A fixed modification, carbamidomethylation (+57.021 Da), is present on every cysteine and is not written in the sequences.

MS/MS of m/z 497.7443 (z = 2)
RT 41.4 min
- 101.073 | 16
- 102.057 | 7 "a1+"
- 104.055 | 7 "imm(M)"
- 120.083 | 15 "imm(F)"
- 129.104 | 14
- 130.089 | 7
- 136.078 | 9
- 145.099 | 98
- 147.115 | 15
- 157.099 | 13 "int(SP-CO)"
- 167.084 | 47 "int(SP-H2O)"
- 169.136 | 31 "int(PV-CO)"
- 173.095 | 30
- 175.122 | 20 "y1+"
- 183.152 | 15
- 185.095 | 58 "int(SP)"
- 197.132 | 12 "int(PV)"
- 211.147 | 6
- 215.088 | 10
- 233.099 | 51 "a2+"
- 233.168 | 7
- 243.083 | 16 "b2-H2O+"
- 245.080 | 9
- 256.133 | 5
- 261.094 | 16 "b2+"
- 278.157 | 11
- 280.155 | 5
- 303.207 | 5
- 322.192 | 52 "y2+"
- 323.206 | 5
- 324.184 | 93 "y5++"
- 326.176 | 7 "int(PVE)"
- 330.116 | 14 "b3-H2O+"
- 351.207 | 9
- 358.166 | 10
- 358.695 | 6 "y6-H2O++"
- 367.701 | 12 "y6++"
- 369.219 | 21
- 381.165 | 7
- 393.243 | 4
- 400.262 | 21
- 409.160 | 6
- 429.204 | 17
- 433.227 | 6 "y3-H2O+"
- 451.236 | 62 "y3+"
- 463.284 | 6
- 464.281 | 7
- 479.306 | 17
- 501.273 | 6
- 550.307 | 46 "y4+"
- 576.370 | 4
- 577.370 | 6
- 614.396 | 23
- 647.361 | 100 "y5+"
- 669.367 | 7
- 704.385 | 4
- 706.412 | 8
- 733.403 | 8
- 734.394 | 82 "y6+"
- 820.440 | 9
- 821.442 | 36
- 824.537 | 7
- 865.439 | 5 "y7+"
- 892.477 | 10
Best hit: EMSPVEFR
Match confidence: very strong
Other possibilities: none
Chemical formula: C43H67N11O14S; Monoisotopic mass: 993.4590 Da; Mass error: +15.1 ppm; Intensity explained: 60%; Taxon: Brochothrix thermosphacta; Neutral mass: 993.474 Da; Residues the ladder does not order: none

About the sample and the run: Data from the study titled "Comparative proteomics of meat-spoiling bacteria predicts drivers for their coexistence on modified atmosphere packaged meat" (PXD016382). Experimental condition: material: bacterial cells; medium: meat simulation medium; time: exponential growth phase. Protease for the digest: trypsin. How were the spectra acquired? On Q Exactive HF-X, using HCD.